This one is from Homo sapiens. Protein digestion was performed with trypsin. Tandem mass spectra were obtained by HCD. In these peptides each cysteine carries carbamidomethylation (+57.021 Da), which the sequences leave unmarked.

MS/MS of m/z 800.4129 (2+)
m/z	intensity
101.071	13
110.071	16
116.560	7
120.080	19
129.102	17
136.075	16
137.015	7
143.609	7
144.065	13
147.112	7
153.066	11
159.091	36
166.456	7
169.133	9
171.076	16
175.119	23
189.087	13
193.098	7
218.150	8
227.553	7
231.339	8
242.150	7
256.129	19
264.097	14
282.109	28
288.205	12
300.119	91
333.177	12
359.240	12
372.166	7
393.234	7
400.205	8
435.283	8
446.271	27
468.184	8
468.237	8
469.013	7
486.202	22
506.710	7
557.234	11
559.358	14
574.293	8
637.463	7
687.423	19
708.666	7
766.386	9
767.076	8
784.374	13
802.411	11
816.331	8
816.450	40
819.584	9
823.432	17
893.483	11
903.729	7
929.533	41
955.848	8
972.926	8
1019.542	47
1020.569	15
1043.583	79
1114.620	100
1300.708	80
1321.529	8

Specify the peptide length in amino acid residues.
13 residues in total.

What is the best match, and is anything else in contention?
(ac)-EQWANLEQLSAIR
How sure: almost certain, 99%
Competing matches: none

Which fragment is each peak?
Q immonium: 101.071
a1: 144.065
W immonium: 159.091
y1: 175.119
int(QL): 242.150
b2-H2O: 282.109
y2: 288.205
b2: 300.119
y3: 359.240
int(WAN): 372.166
y4: 446.271
b3-H2O: 468.184
b3: 486.202
b4: 557.234
y5: 559.358
y6: 687.423
b6: 784.374
y7: 816.450
y8: 929.533
y9: 1043.583
y10: 1114.620
y11: 1300.708

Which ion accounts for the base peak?
Ion: y10. m/z: 1114.620. Corresponds to the last 10 residues (ANLEQLSAIR), charge 1+.

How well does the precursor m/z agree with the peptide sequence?
We calculate m/z 800.4099, so the error is +3.7 ppm.